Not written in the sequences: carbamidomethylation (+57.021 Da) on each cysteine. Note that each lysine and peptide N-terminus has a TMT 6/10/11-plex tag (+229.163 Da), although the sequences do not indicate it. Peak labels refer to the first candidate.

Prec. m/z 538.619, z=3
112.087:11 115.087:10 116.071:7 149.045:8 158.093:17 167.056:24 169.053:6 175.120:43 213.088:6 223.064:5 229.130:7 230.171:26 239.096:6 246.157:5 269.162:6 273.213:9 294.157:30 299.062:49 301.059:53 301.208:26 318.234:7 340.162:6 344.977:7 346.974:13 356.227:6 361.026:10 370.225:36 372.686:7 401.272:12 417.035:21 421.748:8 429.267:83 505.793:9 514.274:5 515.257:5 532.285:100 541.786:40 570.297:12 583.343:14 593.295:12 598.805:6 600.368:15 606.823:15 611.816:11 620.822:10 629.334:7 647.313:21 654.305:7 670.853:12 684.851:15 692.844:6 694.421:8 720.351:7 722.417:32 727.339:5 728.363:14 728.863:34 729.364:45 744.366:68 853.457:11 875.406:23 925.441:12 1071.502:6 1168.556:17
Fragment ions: {"175.120": "y1", "246.157": "y2", "532.285": "y5", "647.313": "y6", "744.366": "y7", "372.686": "y7^2", "875.406": "y8", "593.295": "y11^2", "301.208": "b1", "429.267": "b2", "583.343": "b4", "370.225": "b5^2", "541.786": "b8^2", "570.297": "b9^2", "620.822": "b10^2", "684.851": "b11^2", "158.093": "y1-NH3", "229.130": "y2-NH3", "514.274": "y5-H2O", "515.257": "y5-NH3", "727.339": "y7-NH3", "1071.502": "y10-NH3", "1168.556": "y11-NH3", "722.417": "b5-NH3", "853.457": "b6-NH3", "611.816": "b10-H2O^2", "273.213": "a1", "401.272": "a2", "213.088": "internal PN[Deamidated]", "654.305": "internal PGRMPN[Deamidated]", "112.087": "imm(R-NH3)", "230.171": "cleaved tag"}
Peptide candidates: {"AQPGRMPN[Deamidated]GTQAR": "near certain"}
Chemical formula: C63[13C]4H113N22[15N]O21S; Taxon: Mus musculus

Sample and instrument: The biological material was derived from Mus musculus. Experimental condition: strain: C57BL/6J; material: pancreatic islets.